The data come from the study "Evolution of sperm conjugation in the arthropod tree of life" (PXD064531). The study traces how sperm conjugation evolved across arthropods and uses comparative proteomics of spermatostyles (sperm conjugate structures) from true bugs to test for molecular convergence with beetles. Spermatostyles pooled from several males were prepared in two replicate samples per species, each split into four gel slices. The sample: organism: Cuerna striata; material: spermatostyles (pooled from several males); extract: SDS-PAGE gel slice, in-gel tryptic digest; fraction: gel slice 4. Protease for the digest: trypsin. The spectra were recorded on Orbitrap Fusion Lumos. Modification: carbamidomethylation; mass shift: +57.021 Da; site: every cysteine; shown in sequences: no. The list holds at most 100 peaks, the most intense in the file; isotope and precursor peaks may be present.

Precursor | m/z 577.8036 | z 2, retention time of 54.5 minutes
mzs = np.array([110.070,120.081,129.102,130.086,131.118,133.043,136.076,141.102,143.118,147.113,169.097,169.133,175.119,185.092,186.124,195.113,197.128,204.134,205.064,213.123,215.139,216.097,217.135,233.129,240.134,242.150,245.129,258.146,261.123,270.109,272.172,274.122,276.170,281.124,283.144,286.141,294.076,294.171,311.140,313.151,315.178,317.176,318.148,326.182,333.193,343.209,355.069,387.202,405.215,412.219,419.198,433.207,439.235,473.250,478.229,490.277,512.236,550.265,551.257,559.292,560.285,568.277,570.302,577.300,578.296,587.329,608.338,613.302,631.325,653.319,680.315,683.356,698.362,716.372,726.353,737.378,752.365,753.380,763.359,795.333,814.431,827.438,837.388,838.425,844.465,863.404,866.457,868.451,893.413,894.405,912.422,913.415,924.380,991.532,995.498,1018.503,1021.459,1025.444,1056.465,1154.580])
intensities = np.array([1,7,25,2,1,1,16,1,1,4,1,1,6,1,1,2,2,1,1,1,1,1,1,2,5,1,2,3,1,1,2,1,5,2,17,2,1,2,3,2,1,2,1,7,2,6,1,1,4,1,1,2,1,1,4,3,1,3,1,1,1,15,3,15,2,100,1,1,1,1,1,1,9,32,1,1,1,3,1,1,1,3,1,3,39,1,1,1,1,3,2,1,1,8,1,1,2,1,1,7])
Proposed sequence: YFKEPFPAR
Certainty: 0.99
Calculated monoisotopic mass: 1153.5920 Da; Error: +0.5 ppm; Explained intensity: 69%; Backbone bonds with an ion: 7 of 8; Measured neutral mass: 1153.593 Da; Order not fixed by the main ion series: P7-A8
Assigned peaks:
ion	m/z
imm(F)	120.08
imm(Y)	136.08
PA-CO internal	141.10
PA internal	169.10
y1	175.12
PF-CO internal	217.14
KE-H2O internal	240.13
PF internal	245.13
KE internal	258.15
FK internal	276.17
a2	283.14
y5++	294.17
b2	311.14
y3-NH3	326.18
y3	343.21
FKE-H2O internal	387.20
FKE internal	405.22
b3	439.24
y4-NH3	473.25
y4	490.28
b4-H2O	550.27
b4-NH3	551.26
b4	568.28
y5-NH3	570.30
y5	587.33
y6-H2O	698.36
y6	716.37
y7-NH3	827.44
y7	844.47
y8	991.53